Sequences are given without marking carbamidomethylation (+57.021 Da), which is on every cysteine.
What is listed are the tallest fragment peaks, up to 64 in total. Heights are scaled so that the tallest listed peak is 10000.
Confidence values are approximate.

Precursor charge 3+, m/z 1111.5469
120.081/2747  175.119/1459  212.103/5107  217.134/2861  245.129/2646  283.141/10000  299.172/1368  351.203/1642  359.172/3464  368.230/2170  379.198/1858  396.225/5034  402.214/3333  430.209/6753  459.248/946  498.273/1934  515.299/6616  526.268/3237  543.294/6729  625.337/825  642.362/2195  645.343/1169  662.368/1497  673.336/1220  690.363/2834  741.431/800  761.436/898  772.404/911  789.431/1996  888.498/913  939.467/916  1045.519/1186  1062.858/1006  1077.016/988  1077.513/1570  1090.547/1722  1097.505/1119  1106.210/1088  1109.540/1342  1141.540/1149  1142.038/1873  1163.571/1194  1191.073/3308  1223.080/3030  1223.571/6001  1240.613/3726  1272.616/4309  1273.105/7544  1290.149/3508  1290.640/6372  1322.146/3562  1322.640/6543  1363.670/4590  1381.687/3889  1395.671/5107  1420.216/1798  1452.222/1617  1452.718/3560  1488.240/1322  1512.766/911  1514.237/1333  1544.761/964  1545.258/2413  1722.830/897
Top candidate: FPNALFVVYEQM(ox)RPQDAFGQFMLQHFR (0.98)
Modifications: oxidation on M12
Formula: C155H222N40O39S2
Precursor mass error: +3.9 ppm
Explained intensity: 67%
Protein's organism: Homo sapiens
Fragment ions:
120.081  immonium F
175.119  y1
212.103  internal-PN
217.134  a2
245.129  b2
283.141  internal-PNA
299.172  internal-NAL
359.172  b3
396.225  internal-PNAL
402.214  a4
430.209  b4
459.248  y3
515.299  a5
526.268  b5-NH3
543.294  b5
642.362  internal-PNALFV
662.368  a6
673.336  b6-NH3
690.363  b6
761.436  a7
772.404  b7-NH3
789.431  b7
888.498  b8
939.467  y15 2+
1077.016  y17 2+
1077.513  y17 2+ M+1
1109.540  y18-CH4SO 2+
1141.540  y18 2+
1142.038  y18 2+ M+1
1163.571  y9
1322.146  y21 2+
1322.640  y21 2+ M+1
1363.670  y22-CH4SO 2+
1381.687  y11
1395.671  y22 2+
1420.216  y23-CH4SO 2+
1452.222  y23 2+
1452.718  y23 2+ M+1
1544.761  y25 2+
1545.258  y25 2+ M+1

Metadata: In terms of species, the sample is from Homo sapiens. Peptides were produced with trypsin as the protease. The fragments were produced by HCD.